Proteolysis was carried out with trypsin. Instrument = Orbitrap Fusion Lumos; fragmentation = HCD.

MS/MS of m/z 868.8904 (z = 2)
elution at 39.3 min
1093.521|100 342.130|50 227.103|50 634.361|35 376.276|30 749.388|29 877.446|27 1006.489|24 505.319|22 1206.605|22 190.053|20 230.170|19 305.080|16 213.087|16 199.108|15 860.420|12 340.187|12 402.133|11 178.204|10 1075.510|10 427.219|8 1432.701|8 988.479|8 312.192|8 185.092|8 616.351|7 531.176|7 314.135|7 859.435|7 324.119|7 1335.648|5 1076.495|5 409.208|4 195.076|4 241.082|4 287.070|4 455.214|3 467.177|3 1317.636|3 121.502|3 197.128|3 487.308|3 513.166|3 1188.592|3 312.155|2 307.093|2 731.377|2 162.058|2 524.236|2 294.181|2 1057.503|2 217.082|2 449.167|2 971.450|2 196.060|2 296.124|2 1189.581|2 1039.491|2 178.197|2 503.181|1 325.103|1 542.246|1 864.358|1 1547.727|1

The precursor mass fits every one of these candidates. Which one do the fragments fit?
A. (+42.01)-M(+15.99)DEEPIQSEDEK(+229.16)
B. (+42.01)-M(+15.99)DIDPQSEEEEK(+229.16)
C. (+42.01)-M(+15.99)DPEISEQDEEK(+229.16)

The answer is C.

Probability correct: 99%
Identified fragments:
162.058: a1
185.092: DP-CO internal
190.053: b1
199.108: PE-CO internal
213.087: DP internal
217.082: SE internal
227.103: PE internal
230.170: tag ion
241.082: b2-CH4SO
287.070: b2-H2O
305.080: b2
324.119: DPE-H2O internal
340.187: PEI internal
342.130: DPE internal
376.276: y1
402.133: b3
427.219: PEIS internal
455.214: DPEI internal
467.177: b4-CH4SO
487.308: y2-H2O
503.181: a4
505.319: y2
513.166: b4-H2O
531.176: b4
616.351: y3-H2O
634.361: y3
731.377: y4-H2O
749.388: y4
859.435: y5-H2O
860.420: y5-NH3
877.446: y5
988.479: y6-H2O
1006.489: y6
1075.510: y7-H2O
1076.495: y7-NH3
1093.521: y7
1188.592: y8-H2O
1189.581: y8-NH3
1206.605: y8
1317.636: y9-H2O
1335.648: y9
1432.701: y10
1547.727: y11